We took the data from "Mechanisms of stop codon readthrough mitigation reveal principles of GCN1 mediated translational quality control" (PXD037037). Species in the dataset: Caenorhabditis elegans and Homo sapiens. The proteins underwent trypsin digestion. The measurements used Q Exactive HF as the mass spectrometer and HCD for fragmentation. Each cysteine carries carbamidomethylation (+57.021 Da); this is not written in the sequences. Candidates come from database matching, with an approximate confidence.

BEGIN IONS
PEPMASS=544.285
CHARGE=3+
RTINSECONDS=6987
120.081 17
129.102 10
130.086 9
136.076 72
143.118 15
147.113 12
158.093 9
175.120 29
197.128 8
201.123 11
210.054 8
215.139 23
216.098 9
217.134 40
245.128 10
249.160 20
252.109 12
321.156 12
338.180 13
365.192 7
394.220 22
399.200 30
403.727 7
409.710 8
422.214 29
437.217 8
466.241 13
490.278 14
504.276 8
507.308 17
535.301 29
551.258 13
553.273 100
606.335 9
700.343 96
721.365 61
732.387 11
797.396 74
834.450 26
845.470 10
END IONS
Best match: GLNHIADLPFSQYR
Probability: 99%
Modified residues: none; Molecular formula: C74H111N21O21; Explained intensity: 81%; Bond coverage: 10 of 13; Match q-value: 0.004; Protein match: Cathepsin L-like (cpl-1, O45734); Residues: 79-92; Precursor neutral mass: 1629.833 Da
Fragment annotation:
553.27 → y4
700.34 → y5
797.40 → y6
136.08 → Y immonium
721.37 → b7
217.13 → int(PF-CO)
399.20 → y6++
422.21 → b4
535.30 → b5
175.12 → y1
834.45 → b8
394.22 → a4
120.08 → F immonium
507.31 → a5
143.12 → a2
338.18 → y2
466.24 → y3
252.11 → int(NH)
321.16 → y2-NH3
245.13 → int(PF)
158.09 → y1-NH3
606.34 → b6
216.10 → int(SQ)
437.22 → int(HIAD)
365.19 → int(LNH)